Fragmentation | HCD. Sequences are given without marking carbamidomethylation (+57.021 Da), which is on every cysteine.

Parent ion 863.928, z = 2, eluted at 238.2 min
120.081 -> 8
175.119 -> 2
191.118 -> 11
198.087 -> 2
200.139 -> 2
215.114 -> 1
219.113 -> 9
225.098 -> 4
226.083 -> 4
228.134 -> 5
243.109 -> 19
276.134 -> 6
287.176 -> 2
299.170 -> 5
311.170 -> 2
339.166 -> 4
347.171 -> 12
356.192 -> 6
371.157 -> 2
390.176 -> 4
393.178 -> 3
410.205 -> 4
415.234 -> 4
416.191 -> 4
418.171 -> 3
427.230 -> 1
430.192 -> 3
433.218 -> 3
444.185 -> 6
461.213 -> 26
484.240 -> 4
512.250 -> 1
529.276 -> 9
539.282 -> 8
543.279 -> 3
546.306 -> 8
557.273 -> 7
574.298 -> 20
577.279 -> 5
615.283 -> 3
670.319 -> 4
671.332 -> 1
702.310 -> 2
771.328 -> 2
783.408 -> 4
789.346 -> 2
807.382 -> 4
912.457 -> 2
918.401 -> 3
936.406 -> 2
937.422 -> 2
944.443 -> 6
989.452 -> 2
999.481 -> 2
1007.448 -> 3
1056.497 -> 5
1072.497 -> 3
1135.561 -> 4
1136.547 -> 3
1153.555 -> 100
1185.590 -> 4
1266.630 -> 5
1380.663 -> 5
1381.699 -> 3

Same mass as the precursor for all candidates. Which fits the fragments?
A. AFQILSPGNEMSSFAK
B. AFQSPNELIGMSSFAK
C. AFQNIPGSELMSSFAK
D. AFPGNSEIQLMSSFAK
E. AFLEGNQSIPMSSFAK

C, AFQNIPGSELMSSFAK. Match counts for b and y ions: 5 for A, 5 for B, 15 for C, 5 for D and 4 for E.

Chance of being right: 99%
Fragment ions: 539.28 (y5) | 670.32 (y6) | 783.41 (y7) | 912.46 (y8) | 999.48 (y9) | 1056.50 (y10) | 1153.56 (y11) | 577.28 (y11²⁺) | 1266.63 (y12) | 1380.66 (y13) | 219.11 (b2) | 347.17 (b3) | 461.21 (b4) | 574.30 (b5) | 944.44 (b9) | 200.14 (y2-H2O) | 444.19 (b4-NH3) | 557.27 (b5-NH3) | 191.12 (a2) | 433.22 (a4) | 546.31 (a5) | 215.11 (internal QN-CO) | 228.13 (internal NI) | 243.11 (internal QN) | 276.13 (internal FQ) | 356.19 (internal QNI) | 371.16 (internal PGSE) | 390.18 (internal FQN) | 393.18 (internal SSFA) | 484.24 (internal PGSEL) | 615.28 (internal PGSELM) | 120.08 (imm(F))